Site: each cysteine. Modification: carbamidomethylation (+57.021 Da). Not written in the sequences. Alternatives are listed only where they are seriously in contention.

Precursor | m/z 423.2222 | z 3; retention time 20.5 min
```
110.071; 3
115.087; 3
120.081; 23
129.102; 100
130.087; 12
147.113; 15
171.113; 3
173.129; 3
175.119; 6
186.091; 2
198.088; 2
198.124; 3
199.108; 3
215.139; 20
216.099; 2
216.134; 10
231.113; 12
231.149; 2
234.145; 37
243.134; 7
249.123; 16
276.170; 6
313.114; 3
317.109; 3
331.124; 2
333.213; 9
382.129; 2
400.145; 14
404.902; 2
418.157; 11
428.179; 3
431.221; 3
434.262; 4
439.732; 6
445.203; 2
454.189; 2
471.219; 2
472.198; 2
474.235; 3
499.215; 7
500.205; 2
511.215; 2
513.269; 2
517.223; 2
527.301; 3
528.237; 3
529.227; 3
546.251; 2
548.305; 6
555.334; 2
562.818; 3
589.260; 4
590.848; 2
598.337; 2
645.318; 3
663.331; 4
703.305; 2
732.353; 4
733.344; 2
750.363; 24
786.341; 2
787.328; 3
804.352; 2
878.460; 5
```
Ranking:
  IEFKSDNTVSK - 0.99
Modified residues: none | Chemical formula: C55H90N14O20 | Precursor error: -0.6 ppm | Matched intensity: 71% | Bonds covered: 9 of 10 | Measured neutral mass: 1266.645 Da
Explained peaks:
120.081 → immonium F
129.102 → y1-H2O
130.087 → y1-NH3
147.113 → y1
198.088 → internal-NT-H2O
215.139 → a2
216.099 → internal-NT
216.134 → y2-H2O
234.145 → y2
243.134 → b2
276.170 → internal-FK
313.114 → internal-DNT-H2O
317.109 → internal-SDN
331.124 → internal-DNT
333.213 → y3
418.157 → internal-SDNT
431.221 → y8-NH3++
434.262 → y4
439.732 → y8++
445.203 → internal-KSDN
513.269 → y9++
548.305 → y5
645.318 → y6-H2O
663.331 → y6
732.353 → y7-H2O
750.363 → y7
878.460 → y8

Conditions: Conditions of this sample: run type: standard. Ions fragmented via HCD. Source: synthetic peptides.